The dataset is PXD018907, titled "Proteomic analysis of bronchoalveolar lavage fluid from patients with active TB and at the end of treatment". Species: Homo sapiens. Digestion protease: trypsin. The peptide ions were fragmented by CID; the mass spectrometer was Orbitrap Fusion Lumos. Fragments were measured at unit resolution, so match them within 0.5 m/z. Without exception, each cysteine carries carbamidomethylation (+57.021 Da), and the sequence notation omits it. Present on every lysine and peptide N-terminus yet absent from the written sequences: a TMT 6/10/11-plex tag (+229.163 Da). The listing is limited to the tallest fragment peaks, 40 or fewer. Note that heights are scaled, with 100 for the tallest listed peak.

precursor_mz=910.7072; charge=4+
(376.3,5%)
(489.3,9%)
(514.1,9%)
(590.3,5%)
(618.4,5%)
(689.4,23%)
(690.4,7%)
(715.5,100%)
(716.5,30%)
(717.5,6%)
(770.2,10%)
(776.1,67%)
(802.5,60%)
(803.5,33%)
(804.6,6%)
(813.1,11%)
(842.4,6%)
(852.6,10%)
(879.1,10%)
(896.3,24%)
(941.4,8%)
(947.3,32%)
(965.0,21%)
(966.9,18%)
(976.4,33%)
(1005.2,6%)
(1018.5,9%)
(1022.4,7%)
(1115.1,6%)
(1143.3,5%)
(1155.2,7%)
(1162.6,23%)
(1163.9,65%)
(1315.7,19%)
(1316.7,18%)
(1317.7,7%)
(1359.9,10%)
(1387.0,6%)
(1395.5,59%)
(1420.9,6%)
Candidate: SVSSVLPGCAQPWNHGETFTCTAAHPELK [probable]
Precursor mass error: -0.5 ppm
Bonds covered: 12 of 28
Precursor neutral mass: 3638.800 Da
Stretches of unproven order: S1-S4, P7-C9, A10-Q11, P12-H15, G16-E17, T18-A24
Peak identities: {"y(1)": 376.3, "y(2)": 489.3, "b(4)": 590.3, "y(3)": 618.4, "b(5)": 689.4, "b(5) isotope": 690.4, "y(4)": 715.5, "y(4) isotope": 716.5, "y(18)^3": 776.1, "b(6)": 802.5, "b(6) isotope": 803.5, "y(20)^3": 842.4, "y(5)": 852.6, "y(14)^2": 896.3, "b(17)^2": 1018.5, "b(11)": 1315.7, "b(11) isotope": 1316.7}